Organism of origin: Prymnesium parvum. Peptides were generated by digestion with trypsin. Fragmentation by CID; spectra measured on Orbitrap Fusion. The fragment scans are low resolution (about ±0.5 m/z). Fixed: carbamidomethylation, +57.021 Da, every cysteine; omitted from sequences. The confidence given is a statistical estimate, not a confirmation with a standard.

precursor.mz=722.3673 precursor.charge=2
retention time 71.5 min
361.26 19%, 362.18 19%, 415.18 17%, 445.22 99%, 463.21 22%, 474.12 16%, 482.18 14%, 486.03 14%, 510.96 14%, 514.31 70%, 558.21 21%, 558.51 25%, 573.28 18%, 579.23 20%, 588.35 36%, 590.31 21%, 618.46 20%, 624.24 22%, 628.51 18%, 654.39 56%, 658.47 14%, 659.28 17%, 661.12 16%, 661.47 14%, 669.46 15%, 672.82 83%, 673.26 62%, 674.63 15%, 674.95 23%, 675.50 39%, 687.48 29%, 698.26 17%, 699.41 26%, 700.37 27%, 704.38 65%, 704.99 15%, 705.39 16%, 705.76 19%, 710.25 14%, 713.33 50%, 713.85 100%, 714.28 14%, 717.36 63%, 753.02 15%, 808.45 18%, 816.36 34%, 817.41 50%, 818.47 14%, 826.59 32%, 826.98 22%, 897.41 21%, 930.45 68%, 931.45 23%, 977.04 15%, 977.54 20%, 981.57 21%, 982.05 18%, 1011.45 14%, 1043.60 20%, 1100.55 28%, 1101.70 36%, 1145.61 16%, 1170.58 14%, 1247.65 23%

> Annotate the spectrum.
ion	m/z
precursor-H2O^2+	713.85
y(12)^2+	672.82
b(5)	514.31
y(8)	930.45
y(6)	717.36
y(5)	588.35
y(7)	816.36
y(10)	1100.55
a(7) or y(6)-H2O	699.41
y(11)	1247.65
y(8) isotope	931.45
y(9)	1043.60
y(4)	474.12

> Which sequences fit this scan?
VPFGLNVENQNGR
ID confidence: very strong, 99%

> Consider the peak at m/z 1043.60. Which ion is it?
That's y(9) at m/z 1043.60, in other words the last 9 residues (LNVENQNGR), charge 1+.

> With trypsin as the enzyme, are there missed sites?
It has none.